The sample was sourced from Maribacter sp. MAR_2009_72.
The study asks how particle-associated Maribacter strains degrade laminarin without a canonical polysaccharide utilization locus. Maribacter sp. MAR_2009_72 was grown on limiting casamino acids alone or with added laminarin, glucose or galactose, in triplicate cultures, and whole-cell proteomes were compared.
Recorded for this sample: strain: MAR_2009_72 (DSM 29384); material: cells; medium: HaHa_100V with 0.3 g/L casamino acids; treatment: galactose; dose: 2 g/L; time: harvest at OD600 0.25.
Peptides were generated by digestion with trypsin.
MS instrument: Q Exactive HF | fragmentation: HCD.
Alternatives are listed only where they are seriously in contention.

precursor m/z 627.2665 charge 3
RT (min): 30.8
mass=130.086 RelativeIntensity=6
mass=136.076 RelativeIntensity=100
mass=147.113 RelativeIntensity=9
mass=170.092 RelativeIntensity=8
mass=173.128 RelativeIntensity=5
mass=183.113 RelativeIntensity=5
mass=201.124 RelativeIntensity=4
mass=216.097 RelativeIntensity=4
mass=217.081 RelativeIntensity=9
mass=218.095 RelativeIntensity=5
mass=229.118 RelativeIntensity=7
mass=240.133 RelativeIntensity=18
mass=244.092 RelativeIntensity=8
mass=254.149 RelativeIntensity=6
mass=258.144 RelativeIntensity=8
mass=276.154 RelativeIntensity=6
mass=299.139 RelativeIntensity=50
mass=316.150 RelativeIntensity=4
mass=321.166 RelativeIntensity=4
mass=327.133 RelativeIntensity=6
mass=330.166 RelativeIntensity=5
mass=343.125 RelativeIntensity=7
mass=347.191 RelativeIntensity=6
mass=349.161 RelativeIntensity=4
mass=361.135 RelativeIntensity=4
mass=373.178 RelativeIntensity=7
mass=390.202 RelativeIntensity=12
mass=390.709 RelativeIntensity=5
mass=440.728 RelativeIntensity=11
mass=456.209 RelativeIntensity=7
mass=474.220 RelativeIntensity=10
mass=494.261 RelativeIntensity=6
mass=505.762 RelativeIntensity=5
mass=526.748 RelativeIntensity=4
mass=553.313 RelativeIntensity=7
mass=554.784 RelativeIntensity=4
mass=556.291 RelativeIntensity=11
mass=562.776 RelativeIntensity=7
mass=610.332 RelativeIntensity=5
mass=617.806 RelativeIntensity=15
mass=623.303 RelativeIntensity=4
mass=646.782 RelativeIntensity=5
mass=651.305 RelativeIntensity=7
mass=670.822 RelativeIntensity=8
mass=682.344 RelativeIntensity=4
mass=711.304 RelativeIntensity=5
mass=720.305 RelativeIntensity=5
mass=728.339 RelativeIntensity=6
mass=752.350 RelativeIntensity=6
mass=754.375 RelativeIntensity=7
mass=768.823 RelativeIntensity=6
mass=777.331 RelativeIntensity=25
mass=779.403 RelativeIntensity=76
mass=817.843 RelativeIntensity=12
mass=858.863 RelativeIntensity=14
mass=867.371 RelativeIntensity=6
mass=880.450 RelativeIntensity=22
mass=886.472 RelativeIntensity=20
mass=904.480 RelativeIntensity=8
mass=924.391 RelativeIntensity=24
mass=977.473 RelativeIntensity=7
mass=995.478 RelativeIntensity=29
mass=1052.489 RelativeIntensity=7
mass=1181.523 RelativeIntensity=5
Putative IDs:
1. YYNEEEKGDEEFAEK (99%)
Intensity explained: 45%
Cleavages seen: 13 of 14
Precursor neutral mass: 1878.778 Da
Fragment assignments: 147.113 (y1) | 276.154 (y2) | 347.191 (y3) | 494.261 (y4) | 623.303 (y5) | 752.350 (y6) | 867.371 (y7) | 924.391 (y8) | 1052.489 (y9) | 526.748 (y9^2) | 1181.523 (y10) | 720.305 (y12^2) | 777.331 (y13^2) | 858.863 (y14^2) | 327.133 (b2) | 130.086 (y1-17) | 258.144 (y2-18) | 330.166 (y3-17) | 646.782 (y11-18^2) | 711.304 (y12-18^2) | 768.823 (y13-17^2) | 299.139 (a2) | 216.097 (NE-28 internal) | 244.092 (NE internal) | 136.076 (Imm-Y)